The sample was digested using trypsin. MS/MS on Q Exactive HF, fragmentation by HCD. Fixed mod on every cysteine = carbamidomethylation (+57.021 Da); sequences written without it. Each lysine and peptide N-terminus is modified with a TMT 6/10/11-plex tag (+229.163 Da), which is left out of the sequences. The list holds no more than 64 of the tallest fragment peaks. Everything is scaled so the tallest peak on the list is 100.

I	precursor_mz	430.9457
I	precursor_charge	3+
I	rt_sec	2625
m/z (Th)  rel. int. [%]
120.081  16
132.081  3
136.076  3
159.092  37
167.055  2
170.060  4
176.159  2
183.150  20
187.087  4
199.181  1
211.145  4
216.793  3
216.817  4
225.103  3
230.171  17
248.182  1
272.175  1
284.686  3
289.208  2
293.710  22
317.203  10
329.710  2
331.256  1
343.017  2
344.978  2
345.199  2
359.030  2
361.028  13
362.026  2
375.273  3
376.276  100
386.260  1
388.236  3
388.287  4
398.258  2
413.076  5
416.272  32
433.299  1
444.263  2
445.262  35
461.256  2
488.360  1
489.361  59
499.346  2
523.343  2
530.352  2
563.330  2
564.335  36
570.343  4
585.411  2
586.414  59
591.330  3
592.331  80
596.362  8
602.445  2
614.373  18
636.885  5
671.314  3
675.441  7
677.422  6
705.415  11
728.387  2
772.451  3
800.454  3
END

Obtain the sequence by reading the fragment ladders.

The precursor is at m/z 430.9457, its charge is 3+, and its neutral mass is 1289.815 Da.

From the C-terminus, the y series, with water plus one proton (19.018) as its origin:
y1 376.276: +357.258 = K(+229.16)
y2 489.361: +113.085 = L/I
y3 586.414: +97.053 = P
Last y -> MH+ (whole peptide): 704.41 = residues left unassigned

Take a proton (1.007) as the start and read the b series from the N-terminus:
b1 317.203: +316.196 = S with the terminal +229.16
b2 388.236: +71.033 = A
b3 445.262: +57.026 = G
b4 592.331: +147.069 = F
b5 705.415: +113.084 = L/I
Beyond the last b ion, up to the whole peptide (MH+, less water): 567.40 = residues left unassigned

So the match is SAGFIPIK, and its mass works out to 1289.811 Da. The mass differences alone cannot distinguish L from I.

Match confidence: 99%
Fragment annotation: {"376.276": "y1", "489.361": "y2", "586.414": "y3", "293.710": "y3^2", "317.203": "b1", "388.236": "b2", "445.262": "b3", "592.331": "b4", "705.415": "b5", "289.208": "a1", "564.335": "a4", "677.422": "a5", "183.150": "IP-CO internal", "211.145": "IP internal", "120.081": "imm(F)", "230.171": "whole tag"}